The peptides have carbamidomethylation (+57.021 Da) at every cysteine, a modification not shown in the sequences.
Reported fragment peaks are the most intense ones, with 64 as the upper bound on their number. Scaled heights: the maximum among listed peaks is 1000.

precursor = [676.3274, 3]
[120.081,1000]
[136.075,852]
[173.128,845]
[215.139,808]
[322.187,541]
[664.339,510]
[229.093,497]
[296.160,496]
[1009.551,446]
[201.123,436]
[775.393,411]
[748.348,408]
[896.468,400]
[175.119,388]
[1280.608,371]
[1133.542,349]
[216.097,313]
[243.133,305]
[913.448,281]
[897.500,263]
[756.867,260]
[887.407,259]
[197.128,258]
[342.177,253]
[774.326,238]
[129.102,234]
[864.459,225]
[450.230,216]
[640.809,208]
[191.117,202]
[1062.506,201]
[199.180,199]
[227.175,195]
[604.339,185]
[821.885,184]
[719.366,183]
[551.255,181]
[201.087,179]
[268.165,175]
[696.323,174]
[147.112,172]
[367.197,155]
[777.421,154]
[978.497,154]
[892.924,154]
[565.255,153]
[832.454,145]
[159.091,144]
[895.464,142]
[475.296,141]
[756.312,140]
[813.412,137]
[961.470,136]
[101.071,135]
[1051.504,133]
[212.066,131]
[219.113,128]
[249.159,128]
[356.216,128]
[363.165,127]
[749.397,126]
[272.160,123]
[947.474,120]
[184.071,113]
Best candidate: ELAAFSQFAS[Formyl]DLDEATRK
ID confidence: highly likely, 90%
Runners-up: -
Theoretical neutral mass: 2025.9643 Da
Precursor error: -2.0 ppm
Matched intensity: 36%
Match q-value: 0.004
Precursor neutral mass: 2025.960 Da
Order not fixed by the main ion series: E1-L2, S6-Q7, A15-R17
Assignments: 101.071: Q immonium; 120.081: F immonium; 129.102: y1-H2O; 147.112: y1; 215.139: a2; 243.133: b2; 296.160: b3-H2O; 363.165: int. FSQ; 367.197: b4-H2O; 475.296: y4; 604.339: y5; 640.809: y11(2+); 696.323: y12-NH3(2+); 719.366: y6; 748.348: y13(2+); 821.885: y14(2+); 832.454: y7; 892.924: y16(2+); 947.474: y8; 1062.506: y9; 1133.542: y10; 1280.608: y11

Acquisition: Conditions of this sample: organism: microbial mat metagenome (Epsilon- and Gammaproteobacteria); material: filamentous microbial biofilm; setting: shallow-water marine gas vent, about 3 m depth; extract: total protein, Laemmli buffer and urea, in-gel trypsin digest; method: label-free nanoLC-MS/MS, C18, Q Exactive HF, data-dependent acquisition. Cleavage enzyme: trypsin.